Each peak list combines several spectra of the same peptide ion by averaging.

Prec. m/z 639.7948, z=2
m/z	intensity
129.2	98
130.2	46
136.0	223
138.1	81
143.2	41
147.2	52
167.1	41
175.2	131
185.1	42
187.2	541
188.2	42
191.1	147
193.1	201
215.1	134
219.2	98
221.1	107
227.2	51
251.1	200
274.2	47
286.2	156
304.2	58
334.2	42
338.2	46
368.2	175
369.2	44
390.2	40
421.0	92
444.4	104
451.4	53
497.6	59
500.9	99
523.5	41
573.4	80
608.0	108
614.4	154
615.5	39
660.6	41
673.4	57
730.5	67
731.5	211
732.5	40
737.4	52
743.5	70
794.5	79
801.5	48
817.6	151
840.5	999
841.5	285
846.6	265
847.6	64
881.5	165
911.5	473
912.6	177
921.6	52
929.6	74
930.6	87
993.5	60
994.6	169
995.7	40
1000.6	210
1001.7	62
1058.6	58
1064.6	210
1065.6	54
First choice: GYM(ox)APEYLYR (0.99)
Formula: C59H83N13O17S | Theoretical neutral mass: 1277.5751 Da | Explained intensity: 41% | Order taken from the database: G1-Y2
Ion assignments:
ion	m/z
y1	175.2
y2	338.2
y3	451.4
y4	614.4
y5	743.5
y6	840.5
y6++	421.0
y7	911.5
y8	1058.6
b2	221.1
b3	368.2
a2	193.1
imm(Y)	136.0
b3 13C	369.2
y4 13C	615.5
y6 13C	841.5
y7 13C	912.6

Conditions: The biological material was derived from Zea mays. The peptide ions were fragmented by HCD. Fragments were measured at unit resolution, so match them within 0.5 m/z.